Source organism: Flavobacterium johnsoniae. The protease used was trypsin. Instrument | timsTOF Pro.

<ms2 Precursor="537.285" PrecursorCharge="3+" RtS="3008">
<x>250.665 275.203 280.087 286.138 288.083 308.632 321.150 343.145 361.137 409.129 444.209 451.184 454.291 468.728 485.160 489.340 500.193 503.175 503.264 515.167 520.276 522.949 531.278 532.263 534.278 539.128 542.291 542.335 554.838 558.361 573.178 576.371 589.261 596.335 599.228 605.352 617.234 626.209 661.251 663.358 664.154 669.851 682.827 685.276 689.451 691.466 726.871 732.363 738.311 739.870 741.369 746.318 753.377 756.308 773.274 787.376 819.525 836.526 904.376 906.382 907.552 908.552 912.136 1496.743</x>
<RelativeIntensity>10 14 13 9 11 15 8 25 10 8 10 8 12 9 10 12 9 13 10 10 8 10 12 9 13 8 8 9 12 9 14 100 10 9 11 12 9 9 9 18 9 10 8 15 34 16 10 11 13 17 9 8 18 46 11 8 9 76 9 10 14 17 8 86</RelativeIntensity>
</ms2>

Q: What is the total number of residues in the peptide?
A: 15 residues.

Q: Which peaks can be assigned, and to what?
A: y2 = 275.203, b3 = 286.138, GDD internal = 288.083, y8(2+) = 454.291, y4 = 489.340, prec-18(3+) = 531.278, y5-18 = 558.361, y5 = 576.371, y11-18(2+) = 596.335, b6-17 = 599.228, y11(2+) = 605.352, b7-18 = 685.276, y6 = 689.451, b14(2+) = 732.363, y14-18(2+) = 739.870, b8-18 = 756.308, y7 = 836.526, b9-17 = 904.376, y8 = 907.552, y14 = 1496.743

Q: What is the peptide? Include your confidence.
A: LGDDTNSAFISTLKK, probability 99%

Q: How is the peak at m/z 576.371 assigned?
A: Peak at m/z 576.371, assigned y5: the last 5 residues (STLKK), charge 1+.

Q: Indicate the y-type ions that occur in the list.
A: y2, y4, y5, y6, y7, y8, y11 and y14.